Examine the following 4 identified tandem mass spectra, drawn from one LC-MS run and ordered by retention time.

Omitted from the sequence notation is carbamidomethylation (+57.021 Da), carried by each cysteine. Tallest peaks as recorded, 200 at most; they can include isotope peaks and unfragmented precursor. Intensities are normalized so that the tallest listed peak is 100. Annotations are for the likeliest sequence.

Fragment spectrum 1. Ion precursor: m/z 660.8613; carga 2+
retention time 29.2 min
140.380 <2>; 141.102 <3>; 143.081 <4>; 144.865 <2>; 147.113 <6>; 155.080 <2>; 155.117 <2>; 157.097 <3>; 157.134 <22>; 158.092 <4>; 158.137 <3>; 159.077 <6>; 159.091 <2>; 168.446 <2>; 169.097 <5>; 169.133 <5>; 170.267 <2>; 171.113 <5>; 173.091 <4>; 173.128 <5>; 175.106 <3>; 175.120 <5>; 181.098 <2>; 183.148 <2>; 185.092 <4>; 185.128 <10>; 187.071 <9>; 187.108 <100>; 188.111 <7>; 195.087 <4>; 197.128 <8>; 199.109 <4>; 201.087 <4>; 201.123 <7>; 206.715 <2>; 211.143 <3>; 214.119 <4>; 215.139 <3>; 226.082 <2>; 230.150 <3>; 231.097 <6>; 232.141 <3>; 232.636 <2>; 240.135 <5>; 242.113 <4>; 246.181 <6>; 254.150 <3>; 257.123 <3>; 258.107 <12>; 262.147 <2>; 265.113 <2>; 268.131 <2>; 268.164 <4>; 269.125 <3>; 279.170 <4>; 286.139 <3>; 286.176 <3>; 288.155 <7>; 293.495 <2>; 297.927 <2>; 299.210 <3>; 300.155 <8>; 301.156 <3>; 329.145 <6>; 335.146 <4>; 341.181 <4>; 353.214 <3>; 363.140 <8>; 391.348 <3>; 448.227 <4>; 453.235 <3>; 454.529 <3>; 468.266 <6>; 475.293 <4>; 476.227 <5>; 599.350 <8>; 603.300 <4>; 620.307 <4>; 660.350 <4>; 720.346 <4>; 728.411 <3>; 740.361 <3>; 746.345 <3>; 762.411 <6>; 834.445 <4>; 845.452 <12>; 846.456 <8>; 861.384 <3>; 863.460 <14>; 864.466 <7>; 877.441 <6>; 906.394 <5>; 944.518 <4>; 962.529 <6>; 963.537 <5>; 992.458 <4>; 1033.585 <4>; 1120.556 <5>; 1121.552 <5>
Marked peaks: y2 at 187.11, y3 at 288.16, b2 at 230.15, b7 at 599.35, b8 at 762.41, b9 at 863.46, b10 at 962.53, y2-H2O at 169.10, y4-H2O at 341.18, b9-H2O at 845.45, b10-H2O at 944.52, int(AGGA) at 257.12, int(TIA-H2O) at 268.16, int(TIA) at 286.18, y2 iso1 at 188.11, b9-H2O iso1 at 846.46, b9 iso1 at 864.47, b10 iso1 at 963.54
Candidates, best first:
1) KTIAGGAYTVATPA (confident)
Elemental formula: C59H97N15O19
Mass error: -0.4 ppm
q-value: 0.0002
From protein: 60S ribosomal protein L43 (MMYC01_200265, A0A175WHB4)
Position in protein: 62-75
Organism: Madurella mycetomatis

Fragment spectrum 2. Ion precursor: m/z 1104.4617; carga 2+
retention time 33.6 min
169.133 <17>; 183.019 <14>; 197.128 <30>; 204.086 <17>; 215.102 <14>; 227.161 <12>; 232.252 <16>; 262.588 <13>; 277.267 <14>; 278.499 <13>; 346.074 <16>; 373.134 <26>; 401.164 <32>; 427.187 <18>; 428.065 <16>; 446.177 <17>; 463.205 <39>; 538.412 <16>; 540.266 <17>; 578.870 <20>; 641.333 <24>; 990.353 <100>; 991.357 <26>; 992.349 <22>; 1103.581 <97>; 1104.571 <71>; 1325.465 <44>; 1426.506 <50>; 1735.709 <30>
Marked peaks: y3 at 463.21, y7 at 990.35, y10 at 1325.47, y11 at 1426.51, y14 at 1735.71, b4 at 401.16, y3-NH3 at 446.18, int(PV-CO) at 169.13, int(PV) at 197.13, int(DV) at 215.10, y7 iso1 at 991.36
Candidates, best first:
1) ADVDAPVITGYDHCDDCQR picked at isotope +1 (probable)
Elemental formula: C89H135N27O35S2
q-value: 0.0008
From protein: Glutathione-dependent formaldehyde-activating enzyme (MMYC01_208086, A0A175VZ96)
Position in protein: 16-34
Organism: Madurella mycetomatis

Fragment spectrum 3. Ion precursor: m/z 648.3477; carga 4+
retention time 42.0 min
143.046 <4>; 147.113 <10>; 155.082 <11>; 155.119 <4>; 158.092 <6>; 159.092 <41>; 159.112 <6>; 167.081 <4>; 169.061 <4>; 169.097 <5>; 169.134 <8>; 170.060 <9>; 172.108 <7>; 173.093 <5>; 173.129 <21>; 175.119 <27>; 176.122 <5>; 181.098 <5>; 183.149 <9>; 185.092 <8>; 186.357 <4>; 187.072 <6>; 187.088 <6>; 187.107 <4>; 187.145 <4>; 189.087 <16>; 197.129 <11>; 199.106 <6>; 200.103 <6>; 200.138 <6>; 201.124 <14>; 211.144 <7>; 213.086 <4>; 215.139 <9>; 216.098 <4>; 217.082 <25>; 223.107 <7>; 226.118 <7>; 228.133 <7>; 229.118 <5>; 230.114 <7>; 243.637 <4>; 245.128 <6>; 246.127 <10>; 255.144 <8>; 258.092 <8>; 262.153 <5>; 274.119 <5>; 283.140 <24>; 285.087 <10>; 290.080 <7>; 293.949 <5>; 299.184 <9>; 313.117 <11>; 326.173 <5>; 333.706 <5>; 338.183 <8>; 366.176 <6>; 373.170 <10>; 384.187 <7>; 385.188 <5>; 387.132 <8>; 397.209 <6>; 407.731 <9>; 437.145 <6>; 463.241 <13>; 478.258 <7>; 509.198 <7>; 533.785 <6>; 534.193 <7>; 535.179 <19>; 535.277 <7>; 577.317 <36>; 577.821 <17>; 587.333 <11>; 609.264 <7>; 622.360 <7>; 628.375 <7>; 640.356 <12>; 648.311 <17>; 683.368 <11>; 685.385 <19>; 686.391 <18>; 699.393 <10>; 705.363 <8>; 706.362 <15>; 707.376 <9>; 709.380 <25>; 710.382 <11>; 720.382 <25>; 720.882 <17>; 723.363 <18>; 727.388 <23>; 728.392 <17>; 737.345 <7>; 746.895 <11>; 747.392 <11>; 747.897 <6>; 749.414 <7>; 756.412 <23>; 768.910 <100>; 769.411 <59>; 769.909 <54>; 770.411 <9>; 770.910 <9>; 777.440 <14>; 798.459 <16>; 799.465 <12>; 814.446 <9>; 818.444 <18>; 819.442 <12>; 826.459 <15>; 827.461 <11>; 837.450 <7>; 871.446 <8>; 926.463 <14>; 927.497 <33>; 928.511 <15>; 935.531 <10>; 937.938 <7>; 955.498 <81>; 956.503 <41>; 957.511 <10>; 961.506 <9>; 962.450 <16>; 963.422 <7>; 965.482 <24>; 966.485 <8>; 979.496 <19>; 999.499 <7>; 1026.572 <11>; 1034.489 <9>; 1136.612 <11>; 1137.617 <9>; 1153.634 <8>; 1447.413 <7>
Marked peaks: y1 at 175.12, y7 at 814.45, y7++ at 407.73, y10 at 1153.63, y10++ at 577.32, y13++ at 720.38, y14++ at 768.91, y15++ at 818.44, b3 at 299.18, b6 at 640.36, b7 at 727.39, b8 at 826.46, b9 at 955.50, b9++ at 478.26, y1-NH3 at 158.09, y8-NH3 at 926.46, y8-H2O++ at 463.24, y10-NH3 at 1136.61, y12-NH3++ at 683.37, b7-H2O at 709.38, a7 at 699.39, a8 at 798.46, int(PGQ) at 283.14, int(EVP) at 326.17, int(PGQT) at 384.19, int(PIEG) at 397.21, y1 iso1 at 176.12, y10++ iso1 at 577.82, b7-H2O iso1 at 710.38, y13++ iso1 at 720.88, b7 iso1 at 728.39, y14++ iso1 at 769.41, y14++ iso2 at 769.91, y14++ iso3 at 770.41, a8 iso1 at 799.47, b8 iso1 at 827.46, b9 iso1 at 956.50, b9 iso2 at 957.51, y10-NH3 iso1 at 1137.62
Candidates, best first:
1) AARPPFSVEVPGQTPIEGETPVRR (probable)
Elemental formula: C114H184N34O35
Mass error: -1.8 ppm
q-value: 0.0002
From protein: Long-chain-fatty-acid--CoA ligase 1 (MMYC01_204857, A0A175W598)
Position in protein: 12-35
Organism: Madurella mycetomatis

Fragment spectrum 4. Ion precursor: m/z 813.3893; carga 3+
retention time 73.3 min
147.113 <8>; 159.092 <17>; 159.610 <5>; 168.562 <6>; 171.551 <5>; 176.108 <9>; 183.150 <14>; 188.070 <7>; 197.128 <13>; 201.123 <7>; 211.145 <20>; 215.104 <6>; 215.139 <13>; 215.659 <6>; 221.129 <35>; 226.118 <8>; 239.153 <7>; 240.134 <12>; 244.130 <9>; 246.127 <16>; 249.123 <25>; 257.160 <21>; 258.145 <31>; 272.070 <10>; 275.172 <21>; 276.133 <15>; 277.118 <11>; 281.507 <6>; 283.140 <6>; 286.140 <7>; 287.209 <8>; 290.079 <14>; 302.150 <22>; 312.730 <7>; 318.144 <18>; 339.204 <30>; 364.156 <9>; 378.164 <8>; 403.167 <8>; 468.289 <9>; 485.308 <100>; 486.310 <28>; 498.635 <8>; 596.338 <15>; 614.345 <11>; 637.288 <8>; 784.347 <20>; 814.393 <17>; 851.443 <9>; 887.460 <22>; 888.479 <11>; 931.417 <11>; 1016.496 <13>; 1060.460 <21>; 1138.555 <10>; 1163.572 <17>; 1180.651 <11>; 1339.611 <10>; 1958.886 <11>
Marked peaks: y1 at 147.11, y2 at 275.17, y4 at 485.31, y5 at 614.35, y7 at 887.46, y8 at 1016.50, y9 at 1163.57, b2 at 249.12, b3 at 364.16, b6 at 784.35, b7 at 931.42, b8 at 1060.46, y2-H2O at 257.16, y2-NH3 at 258.15, y4-NH3 at 468.29, y5-H2O at 596.34, b5-H2O at 637.29, a2 at 221.13, int(PL-CO) at 183.15, int(IT-H2O) at 197.13, int(PL) at 211.15, int(IT) at 215.14, int(DK) at 244.13, int(EC-H2O) at 272.07, int(EF) at 277.12, int(EC) at 290.08, int(PLQ) at 339.20, int(TFE) at 378.16, int(ECL) at 403.17, y4 iso1 at 486.31
Candidates, best first:
1) FTDKYEFEITFECLEPLQK picked at isotope +1 (probable)
Elemental formula: C113H165N23O35S
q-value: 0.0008
From protein: Histone chaperone (MMYC01_203819, A0A175WB82)
Position in protein: 18-36
Organism: Madurella mycetomatis

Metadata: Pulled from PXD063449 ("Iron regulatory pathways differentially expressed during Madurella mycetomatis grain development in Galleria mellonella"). The sample derives from Madurella mycetomatis. Madurella mycetomatis grain formation was studied in a Galleria mellonella larval infection model by transcriptomics. Sample conditions: strain: MM55; material: mycelia; treatment: iron limitation; time: 7 days; medium: iron-deplete yeast nitrogen base with glucose and glutamine, pH 6.5; extract: SDS lysate, FASP tryptic digest. Digestion protease: trypsin. Precursors were fragmented using HCD; instrument: Q Exactive.